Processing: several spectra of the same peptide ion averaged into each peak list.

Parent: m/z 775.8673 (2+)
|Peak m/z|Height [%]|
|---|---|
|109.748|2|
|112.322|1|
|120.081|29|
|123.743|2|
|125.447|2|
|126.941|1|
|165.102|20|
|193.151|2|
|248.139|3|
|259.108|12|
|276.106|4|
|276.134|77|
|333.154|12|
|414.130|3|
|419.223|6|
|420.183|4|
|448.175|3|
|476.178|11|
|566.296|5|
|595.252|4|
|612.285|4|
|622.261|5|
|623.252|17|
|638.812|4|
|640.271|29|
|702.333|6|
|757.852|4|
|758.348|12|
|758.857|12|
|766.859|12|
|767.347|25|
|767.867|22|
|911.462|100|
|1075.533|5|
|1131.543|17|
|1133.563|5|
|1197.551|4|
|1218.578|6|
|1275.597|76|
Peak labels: F immonium 120.081 | a2 248.139 | b2-NH3 259.108 | b2 276.134 | b3 333.154 | y5 419.223 | b4 420.183 | y6 566.296 | a6 612.285 | b6-H2O 622.261 | b6 640.271 | y14^2+ 702.333 | precursor-H2O^2+ 766.859 | precursor-NH3^2+ 767.347 | y9 911.462 | y11 1131.543 | y12 1218.578 | y13 1275.597
Leading candidate: FQGSGYPFTFGGGTK
Conf.: 99%
Elemental formula: C73H99N17O21; Matched intensity: 75%; Bond coverage: 7 of 14

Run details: Ions fragmented via HCD.